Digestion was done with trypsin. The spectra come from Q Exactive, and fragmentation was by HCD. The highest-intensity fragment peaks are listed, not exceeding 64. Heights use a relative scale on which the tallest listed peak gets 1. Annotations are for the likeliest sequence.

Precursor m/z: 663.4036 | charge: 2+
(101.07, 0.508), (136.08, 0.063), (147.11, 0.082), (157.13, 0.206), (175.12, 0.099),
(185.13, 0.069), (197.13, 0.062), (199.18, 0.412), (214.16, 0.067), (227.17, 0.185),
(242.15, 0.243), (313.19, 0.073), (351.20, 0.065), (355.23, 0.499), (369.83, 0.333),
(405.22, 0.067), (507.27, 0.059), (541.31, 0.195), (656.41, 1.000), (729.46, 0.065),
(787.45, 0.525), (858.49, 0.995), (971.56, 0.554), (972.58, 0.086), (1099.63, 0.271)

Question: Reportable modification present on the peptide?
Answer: No, there is none to report.

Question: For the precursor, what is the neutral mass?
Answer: 1324.793 Da, i.e. (m/z − 1.00728) × 2.

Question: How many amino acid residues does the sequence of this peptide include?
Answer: It contains 12 residues.

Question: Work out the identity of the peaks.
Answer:
imm. Q	101.07
LA-CO internal	157.13
y1+	175.12
LA internal	185.13
a2+	199.18
LQ-CO internal	214.16
b2+	227.17
LQ internal	242.15
QLA internal	313.19
b3+	355.23
y10-H2O++	541.31
y6+	656.41
y7+	787.45
y8+	858.49
y9+	971.56
y10+	1099.63

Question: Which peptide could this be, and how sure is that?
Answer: LLQLAMPIAVTR (almost certain, 99%)